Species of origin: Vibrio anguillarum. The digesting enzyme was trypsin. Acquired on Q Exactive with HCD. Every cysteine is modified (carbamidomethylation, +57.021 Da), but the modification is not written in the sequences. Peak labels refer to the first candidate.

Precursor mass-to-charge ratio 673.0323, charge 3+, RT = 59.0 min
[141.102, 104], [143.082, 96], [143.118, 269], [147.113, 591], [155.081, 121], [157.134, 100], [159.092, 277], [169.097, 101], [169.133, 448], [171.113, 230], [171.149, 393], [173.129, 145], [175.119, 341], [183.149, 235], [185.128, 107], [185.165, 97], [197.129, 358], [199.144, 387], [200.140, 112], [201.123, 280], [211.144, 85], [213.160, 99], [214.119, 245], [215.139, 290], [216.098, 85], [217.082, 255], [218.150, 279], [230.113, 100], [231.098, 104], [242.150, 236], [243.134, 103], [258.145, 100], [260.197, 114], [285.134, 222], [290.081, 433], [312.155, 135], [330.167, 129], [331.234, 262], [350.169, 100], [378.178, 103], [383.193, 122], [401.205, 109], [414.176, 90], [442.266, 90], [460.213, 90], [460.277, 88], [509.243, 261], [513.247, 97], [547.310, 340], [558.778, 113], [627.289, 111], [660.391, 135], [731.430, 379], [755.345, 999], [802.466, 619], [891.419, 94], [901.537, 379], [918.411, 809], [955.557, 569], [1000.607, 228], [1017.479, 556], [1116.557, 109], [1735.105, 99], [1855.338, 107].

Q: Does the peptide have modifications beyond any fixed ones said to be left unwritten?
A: No, there is none to report.

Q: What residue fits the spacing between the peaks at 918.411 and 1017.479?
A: Observed difference: 99.068. Matching residue: valine (V). Residue mass: 99.068.

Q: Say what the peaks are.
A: 147.113 = y1, 218.150 = y2, 331.234 = y3, 460.277 = y4, 547.310 = y5, 660.391 = y6, 731.430 = y7, 802.466 = y8, 901.537 = y9, 1000.607 = y10, 285.134 = b2, 414.176 = b3, 513.247 = b4, 627.289 = b5, 755.345 = b7, 378.178 = b7(2+), 918.411 = b8, 1017.479 = b9, 509.243 = b9(2+), 1116.557 = b10, 558.778 = b10(2+), 200.140 = y2-H2O, 201.123 = y2-NH3, 442.266 = y4-H2O, 143.082 = internal AA, 143.118 = internal VA-CO, 157.134 = internal AL-CO, 171.113 = internal VA, 171.149 = internal VV-CO, 185.128 = internal AL, 199.144 = internal VV, 214.119 = internal VN, 215.139 = internal EL-CO, 217.082 = internal SE, 242.150 = internal VAA, 243.134 = internal EL, 312.155 = internal LSE-H2O, 330.167 = internal LSE, 401.205 = internal ALSE

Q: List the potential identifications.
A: HFEVNAGYVVVAALSELAK
Confidence in the match: firm

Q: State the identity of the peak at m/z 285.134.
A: The peak at m/z 285.134 belongs to b2, i.e. the first 2 residues (HF), charge 1+.

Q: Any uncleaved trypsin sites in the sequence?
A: None.

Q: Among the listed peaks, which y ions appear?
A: y1, y2, y3, y4, y5, y6, y7, y8, y9 and y10.